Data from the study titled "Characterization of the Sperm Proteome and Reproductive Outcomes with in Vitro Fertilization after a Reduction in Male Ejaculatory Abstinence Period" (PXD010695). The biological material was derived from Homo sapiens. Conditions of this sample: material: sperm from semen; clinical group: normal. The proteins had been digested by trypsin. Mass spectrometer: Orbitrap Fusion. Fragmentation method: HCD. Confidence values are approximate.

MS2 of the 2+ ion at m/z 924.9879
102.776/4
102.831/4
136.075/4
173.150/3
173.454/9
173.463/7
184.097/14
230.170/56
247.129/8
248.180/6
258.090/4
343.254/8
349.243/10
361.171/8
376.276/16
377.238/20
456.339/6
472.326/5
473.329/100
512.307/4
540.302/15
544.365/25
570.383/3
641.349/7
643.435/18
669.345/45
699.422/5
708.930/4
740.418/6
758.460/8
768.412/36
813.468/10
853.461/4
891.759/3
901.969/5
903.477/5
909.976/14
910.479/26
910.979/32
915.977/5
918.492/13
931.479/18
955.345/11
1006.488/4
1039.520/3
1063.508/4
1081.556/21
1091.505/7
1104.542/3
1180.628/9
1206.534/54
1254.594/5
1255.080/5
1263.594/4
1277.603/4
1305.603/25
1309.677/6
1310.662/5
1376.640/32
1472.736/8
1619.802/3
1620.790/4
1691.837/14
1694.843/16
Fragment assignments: y1 at 376.276; y2 at 473.329; y3 at 544.365; y4 at 643.435; y5 at 758.460; y6 at 918.492; y7 at 1081.556; y8 at 1180.628; y9 at 1309.677; y10 at 1472.736; b1 at 377.238; b2 at 540.302; b3 at 669.345; b4 at 768.412; b5 at 931.479; b6 at 1091.505; b7 at 1206.534; b8 at 1305.603; b9 at 1376.640; a1 at 349.243; a2 at 512.307; a3 at 641.349; a4 at 740.418; a5 at 903.477; a6 at 1063.508; a8 at 1277.603; prec-H2O++ at 915.977; imm(Y) at 136.075; whole tag at 230.170
Proposed peptide: [+229.1629]-FYEVYC[+57.0215]DVAPK[+229.1629] (confidence 99%)
Elemental formula: C81[13C]8H131N15[15N]2O23S
Bond coverage: 10 of 10
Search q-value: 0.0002
Protein: Dynein axonemal heavy chain 17 (DNAH17, Q9UFH2)
Location: 3251-3261
Organism: Homo sapiens